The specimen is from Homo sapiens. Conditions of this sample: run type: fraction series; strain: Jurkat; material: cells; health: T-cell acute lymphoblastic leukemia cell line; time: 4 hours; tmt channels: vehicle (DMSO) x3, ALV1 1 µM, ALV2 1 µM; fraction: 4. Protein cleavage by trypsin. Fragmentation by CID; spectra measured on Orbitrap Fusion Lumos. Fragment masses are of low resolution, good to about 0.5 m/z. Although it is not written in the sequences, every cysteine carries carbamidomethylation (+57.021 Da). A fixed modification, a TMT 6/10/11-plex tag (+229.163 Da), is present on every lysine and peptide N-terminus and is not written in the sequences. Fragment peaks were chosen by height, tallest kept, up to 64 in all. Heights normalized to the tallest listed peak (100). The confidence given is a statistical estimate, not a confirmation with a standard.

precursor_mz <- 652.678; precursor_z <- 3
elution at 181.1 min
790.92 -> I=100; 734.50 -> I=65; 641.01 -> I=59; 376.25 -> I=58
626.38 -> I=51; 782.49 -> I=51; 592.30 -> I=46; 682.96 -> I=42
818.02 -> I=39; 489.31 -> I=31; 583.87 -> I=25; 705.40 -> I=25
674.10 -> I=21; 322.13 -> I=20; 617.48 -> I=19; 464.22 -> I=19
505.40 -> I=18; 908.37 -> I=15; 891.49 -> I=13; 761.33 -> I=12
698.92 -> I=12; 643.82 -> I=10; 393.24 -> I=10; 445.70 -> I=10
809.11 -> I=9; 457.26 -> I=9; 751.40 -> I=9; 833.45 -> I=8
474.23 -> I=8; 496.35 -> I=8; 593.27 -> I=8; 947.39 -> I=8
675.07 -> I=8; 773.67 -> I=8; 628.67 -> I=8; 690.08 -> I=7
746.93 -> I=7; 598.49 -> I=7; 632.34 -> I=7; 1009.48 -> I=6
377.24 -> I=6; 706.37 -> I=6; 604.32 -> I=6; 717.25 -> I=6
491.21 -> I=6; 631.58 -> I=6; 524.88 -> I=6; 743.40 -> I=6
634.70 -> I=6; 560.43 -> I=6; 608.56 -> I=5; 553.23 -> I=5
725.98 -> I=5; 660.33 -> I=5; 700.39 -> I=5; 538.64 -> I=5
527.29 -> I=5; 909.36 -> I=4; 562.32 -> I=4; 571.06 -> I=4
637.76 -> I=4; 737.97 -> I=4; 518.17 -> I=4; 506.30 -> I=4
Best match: no reliable match
Measured neutral mass: 1955.012 Da